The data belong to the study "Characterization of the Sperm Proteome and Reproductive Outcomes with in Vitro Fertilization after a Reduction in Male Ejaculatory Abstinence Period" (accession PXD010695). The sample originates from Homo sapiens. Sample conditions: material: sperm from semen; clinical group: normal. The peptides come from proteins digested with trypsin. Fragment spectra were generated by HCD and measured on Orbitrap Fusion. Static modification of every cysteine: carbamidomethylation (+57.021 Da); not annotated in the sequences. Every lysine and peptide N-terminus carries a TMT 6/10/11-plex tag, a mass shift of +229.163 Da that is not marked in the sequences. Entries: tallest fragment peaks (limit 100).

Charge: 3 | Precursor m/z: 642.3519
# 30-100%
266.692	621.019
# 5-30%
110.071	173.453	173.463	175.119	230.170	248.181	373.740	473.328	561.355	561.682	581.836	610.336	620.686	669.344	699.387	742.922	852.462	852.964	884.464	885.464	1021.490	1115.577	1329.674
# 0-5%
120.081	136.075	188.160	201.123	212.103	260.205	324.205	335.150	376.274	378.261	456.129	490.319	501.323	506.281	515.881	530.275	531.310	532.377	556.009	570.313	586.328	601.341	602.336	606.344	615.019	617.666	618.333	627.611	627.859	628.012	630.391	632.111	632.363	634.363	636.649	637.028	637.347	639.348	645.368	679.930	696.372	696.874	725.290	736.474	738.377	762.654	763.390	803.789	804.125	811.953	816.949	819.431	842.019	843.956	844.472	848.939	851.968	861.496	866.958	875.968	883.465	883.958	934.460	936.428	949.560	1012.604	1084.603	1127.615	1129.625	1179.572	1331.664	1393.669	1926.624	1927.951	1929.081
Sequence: GTIM[+15.9949]DTTVDVDKR - very high, 99%
Modified residues: oxidation on M4
Calculated mass: 1924.0341 Da
Precursor error: -0.1 ppm
Matched intensity: 48%
Organism: Homo sapiens
Measured neutral mass: 1924.034 Da
Stretches of unproven order: G1-I3, T7-V8
Assigned peaks:
m/z 175.12: y1
m/z 230.17: intact tag
m/z 266.69: y2(2+)
m/z 324.21: y3(2+)
m/z 373.74: y4(2+)
m/z 473.33: a3
m/z 501.32: b3
m/z 531.31: y7(2+)
m/z 532.38: y2
m/z 581.84: y8(2+)
m/z 621.02: prec-CH4SO(3+)
m/z 639.35: y9(2+)
m/z 699.39: b5-CH4SO
m/z 763.39: b5
m/z 844.47: y5-NH3
m/z 861.50: y5
m/z 866.96: b12-H2O(2+)
m/z 875.97: b12(2+)
m/z 1115.58: b9-CH4SO
m/z 1179.57: b9
m/z 1329.67: b11-CH4SO
m/z 1393.67: b11